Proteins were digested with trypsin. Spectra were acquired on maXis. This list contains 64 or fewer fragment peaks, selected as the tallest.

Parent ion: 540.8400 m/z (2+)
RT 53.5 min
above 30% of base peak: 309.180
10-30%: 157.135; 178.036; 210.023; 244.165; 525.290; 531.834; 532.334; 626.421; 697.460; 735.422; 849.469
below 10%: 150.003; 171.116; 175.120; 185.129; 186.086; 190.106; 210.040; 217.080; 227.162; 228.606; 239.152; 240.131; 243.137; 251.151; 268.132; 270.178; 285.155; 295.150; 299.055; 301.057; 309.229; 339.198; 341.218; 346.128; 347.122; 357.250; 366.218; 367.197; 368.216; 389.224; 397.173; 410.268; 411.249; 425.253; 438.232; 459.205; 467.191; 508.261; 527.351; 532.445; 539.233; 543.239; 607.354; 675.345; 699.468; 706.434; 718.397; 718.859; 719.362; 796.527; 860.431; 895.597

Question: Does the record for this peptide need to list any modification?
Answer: No.

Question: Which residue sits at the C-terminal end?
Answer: Lysine (K).

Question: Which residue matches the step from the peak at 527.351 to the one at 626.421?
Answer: The difference is 99.070, which corresponds to valine (V), residue mass 99.068.

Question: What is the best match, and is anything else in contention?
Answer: QGVVAVAVLPK (almost certain)

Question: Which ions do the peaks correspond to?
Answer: y2 = 244.17, y3 = 357.25, y5 = 527.35, y6 = 626.42, y7 = 697.46, y8 = 796.53, y9 = 895.60, b2 = 186.09, b3 = 285.16, b3-NH3 = 268.13, b4-H2O = 366.22, b4-NH3 = 367.20, b5-NH3 = 438.23, b7-H2O = 607.35, precursor-H2O++ = 531.83, precursor-NH3++ = 532.33, internal VVA = 270.18, internal VAVA = 341.22

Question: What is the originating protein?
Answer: Uncharacterized protein (CHLRE_16g689311v5, A0A2K3CW85), residues 199 to 209.

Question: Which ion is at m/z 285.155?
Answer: Peak m/z 285.155 -> b3: the first 3 residues (QGV), charge 1+.